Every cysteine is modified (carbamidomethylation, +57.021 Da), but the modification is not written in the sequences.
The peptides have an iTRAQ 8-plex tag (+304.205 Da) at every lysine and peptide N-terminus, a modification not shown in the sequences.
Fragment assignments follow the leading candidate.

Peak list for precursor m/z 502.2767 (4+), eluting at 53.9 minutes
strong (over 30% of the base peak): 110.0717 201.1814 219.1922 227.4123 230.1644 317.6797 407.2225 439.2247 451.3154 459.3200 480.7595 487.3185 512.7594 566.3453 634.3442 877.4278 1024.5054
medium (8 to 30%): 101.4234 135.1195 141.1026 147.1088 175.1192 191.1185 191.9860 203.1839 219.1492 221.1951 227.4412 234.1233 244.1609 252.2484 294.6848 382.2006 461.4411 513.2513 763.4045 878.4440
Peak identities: 451.3154 y1 +K | 566.3453 y2 +D | 487.3185 b2 +T[Dehydrated]V | 634.3442 b3 +M[Oxidation] | 763.4045 b4 +E | 877.4278 b5 +N | 1024.5054 b6 +F | 459.3200 a2
Suggested sequence: T[Dehydrated]VM[Oxidation]ENFVAFVDK
Match probability: 90%
Not ruled out: none
Mods: dehydration on T1 and oxidation on M3 | Calculated monoisotopic mass: 2005.0804 Da | Bonds covered: 7 of 11 | Order taken from the database: T1-V2, V7-V10

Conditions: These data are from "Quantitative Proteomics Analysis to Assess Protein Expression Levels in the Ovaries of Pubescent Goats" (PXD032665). Sample source (organism): Capra hircus. Digestion was done with trypsin. Analysis was carried out on Q Exactive HF.